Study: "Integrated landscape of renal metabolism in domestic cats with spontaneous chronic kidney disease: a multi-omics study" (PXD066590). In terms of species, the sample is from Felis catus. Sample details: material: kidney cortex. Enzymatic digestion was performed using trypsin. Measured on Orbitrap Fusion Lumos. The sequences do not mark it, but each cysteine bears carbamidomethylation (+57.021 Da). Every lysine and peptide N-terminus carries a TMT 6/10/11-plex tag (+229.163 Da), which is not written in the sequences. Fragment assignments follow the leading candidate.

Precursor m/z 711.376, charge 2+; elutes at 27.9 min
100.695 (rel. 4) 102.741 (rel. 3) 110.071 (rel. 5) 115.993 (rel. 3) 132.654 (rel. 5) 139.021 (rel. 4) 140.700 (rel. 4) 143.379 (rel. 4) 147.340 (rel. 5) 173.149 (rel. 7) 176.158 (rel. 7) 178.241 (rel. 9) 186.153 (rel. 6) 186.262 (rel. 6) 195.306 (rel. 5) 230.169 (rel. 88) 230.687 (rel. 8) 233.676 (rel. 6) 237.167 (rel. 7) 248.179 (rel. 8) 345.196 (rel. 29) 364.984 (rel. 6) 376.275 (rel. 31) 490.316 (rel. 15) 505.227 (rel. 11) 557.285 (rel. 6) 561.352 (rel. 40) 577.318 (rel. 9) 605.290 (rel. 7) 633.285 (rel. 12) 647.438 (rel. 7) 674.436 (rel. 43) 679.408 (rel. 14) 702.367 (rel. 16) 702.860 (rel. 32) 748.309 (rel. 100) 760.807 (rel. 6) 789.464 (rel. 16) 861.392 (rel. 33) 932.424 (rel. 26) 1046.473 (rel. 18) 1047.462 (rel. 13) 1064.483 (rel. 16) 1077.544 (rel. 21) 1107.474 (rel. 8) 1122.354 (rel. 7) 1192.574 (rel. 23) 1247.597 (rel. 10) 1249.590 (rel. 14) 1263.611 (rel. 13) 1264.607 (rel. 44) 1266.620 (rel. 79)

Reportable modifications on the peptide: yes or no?
No reportable modification.

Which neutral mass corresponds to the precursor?
Taking the proton mass 1.00728 off the m/z and then multiplying by 2 gives 1420.737 Da.

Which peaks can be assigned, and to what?
376.275 y1+, 490.316 y2+, 561.352 y3+, 674.436 y4+, 789.464 y5+, 1077.544 y7+, 345.196 b1+, 505.227 b2+, 633.285 b3+, 748.309 b4+, 861.392 b5+, 932.424 b6+, 1046.473 b7+, 605.290 a3+, 702.367 p-H2O++, 702.860 p-NH3++, 230.169 intact tag

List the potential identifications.
DCQDIANK (high, 99%)

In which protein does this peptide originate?
Fibrinogen C-terminal domain-containing protein (FGG, A0ABI7YZQ5), residues 189 to 196.

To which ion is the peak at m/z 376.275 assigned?
Peak at m/z 376.275, assigned y1+: the last residue (K), charge 1+.